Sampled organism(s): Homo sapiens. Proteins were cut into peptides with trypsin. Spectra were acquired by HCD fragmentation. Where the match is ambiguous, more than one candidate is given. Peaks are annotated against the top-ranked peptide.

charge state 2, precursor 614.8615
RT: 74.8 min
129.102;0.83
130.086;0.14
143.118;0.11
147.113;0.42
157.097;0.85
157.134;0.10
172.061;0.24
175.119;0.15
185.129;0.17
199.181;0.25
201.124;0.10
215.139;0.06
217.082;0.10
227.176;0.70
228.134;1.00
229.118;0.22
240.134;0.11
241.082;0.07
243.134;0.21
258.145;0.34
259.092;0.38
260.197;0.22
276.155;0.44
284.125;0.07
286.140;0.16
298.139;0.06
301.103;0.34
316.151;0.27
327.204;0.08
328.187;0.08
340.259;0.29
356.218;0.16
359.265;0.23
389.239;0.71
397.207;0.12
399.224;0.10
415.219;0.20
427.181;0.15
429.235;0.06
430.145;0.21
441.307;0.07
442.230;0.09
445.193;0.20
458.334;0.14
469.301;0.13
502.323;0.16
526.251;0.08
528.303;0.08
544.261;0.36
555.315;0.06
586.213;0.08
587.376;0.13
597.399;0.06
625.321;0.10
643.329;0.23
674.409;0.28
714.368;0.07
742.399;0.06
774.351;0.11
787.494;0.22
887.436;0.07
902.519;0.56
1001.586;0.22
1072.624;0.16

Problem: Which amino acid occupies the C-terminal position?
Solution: Lysine (K).

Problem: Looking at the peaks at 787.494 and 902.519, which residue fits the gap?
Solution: The gap amounts to 115.025; the matching residue is aspartate (D) at residue mass 115.027.

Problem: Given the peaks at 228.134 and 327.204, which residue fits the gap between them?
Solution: The separation is 99.070, consistent with valine (V) at residue mass 99.068.

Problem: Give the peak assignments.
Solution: {"y1 +K": 147.11, "y2 +I": 260.20, "y3 +V": 359.27, "y4 +V": 458.33, "y5 +E": 587.38, "y6 +S": 674.41, "y7 +L": 787.49, "y8 +D": 902.52, "y9 +V": 1001.59, "y10 +A": 1072.62, "b1 +[+43.0058]-L": 157.10, "b2 +A": 228.13, "b3 +V": 327.20, "b4 +D": 442.23, "b5 +L": 555.32, "y1-NH3": 130.09, "y4-NH3": 441.31, "y10-NH3^2+": 528.30, "a1": 129.10, "LS internal": 201.12, "SE internal": 217.08, "DL internal": 229.12, "AVD internal": 286.14, "DLS-H2O internal": 298.14, "DLS internal": 316.15, "VDL internal": 328.19, "AVDL internal": 399.22, "VDLS internal": 415.22, "LSEV internal": 429.24, "DLSE internal": 445.19}

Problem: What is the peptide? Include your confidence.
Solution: [+43.0058]-LAVDLSEVVIK
P(correct): 99%

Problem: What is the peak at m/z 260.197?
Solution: mz=260.197; ion=y2; description=the last 2 residues (IK), charge 1+

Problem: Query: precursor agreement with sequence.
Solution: theoretical_mz=614.8610; error=+0.8 ppm.